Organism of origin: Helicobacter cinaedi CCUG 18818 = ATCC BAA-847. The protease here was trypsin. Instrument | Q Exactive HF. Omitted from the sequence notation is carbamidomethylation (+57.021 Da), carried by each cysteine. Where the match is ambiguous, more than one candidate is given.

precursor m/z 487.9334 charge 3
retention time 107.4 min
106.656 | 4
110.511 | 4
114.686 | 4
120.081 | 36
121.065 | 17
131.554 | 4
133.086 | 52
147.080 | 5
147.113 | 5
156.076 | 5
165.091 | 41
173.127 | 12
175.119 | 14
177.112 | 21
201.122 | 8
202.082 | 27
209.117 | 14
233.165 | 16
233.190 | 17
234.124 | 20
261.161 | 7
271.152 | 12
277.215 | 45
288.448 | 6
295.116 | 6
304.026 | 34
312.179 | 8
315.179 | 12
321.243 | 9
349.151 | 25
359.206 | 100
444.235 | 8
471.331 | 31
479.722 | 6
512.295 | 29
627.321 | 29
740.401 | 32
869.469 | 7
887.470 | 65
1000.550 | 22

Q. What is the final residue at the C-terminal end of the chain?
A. That is arginine (R).

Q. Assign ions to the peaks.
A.
| m/z | ion |
|---|---|
| 175.119 | y1 |
| 312.179 | y2 |
| 512.295 | y4 |
| 627.321 | y5 |
| 740.401 | y6 |
| 887.470 | y7 |
| 444.235 | y7 2+ |
| 1000.550 | y8 |
| 201.122 | b2 |
| 869.469 | y7-H2O |
| 173.127 | a2 |
| 349.151 | int(SNF) |
| 120.081 | imm(F) |

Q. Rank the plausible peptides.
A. ISNFIFLDSLHR 0.99